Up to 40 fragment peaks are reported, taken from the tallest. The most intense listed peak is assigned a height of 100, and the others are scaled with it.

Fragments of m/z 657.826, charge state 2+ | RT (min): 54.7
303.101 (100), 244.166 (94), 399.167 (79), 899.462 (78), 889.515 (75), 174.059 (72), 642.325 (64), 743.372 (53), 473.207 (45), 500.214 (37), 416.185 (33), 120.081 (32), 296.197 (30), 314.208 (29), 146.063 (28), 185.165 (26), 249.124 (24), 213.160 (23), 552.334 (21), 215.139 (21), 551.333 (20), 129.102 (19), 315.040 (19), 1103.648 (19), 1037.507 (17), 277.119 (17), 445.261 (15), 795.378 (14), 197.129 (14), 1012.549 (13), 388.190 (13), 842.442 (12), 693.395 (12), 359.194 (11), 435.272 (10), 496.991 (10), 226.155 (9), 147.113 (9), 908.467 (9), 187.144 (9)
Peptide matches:
  (+42.01)-MEIGVTPWDPK	99%
Chemical formula: C60H91N13O18S
Calculated monoisotopic mass: 1313.6326 Da
Bonds covered: 9 of 10
Source protein: G protein-activated inward rectifier potassium channel 4 (KCNJ5, P48544)
Species: Homo sapiens
Precursor neutral mass: 1313.637 Da
Residues the ladder does not order: P7-W8
Assignments: y1-H2O at 129.102 | a1 at 146.063 | y1 at 147.113 | b1 at 174.059 | y2-H2O at 226.155 | y2 at 244.166 | b2 at 303.101 | y3 at 359.194 | a3 at 388.190 | int PWD at 399.167 | b3 at 416.185 | b4 at 473.207 | int TPWD at 500.214 | y5 at 642.325 | y6 at 743.372 | y7 at 842.442 | y8 at 899.462 | y9 at 1012.549

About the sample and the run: Source species: Homo sapiens. The spectra were recorded with HCD fragmentation.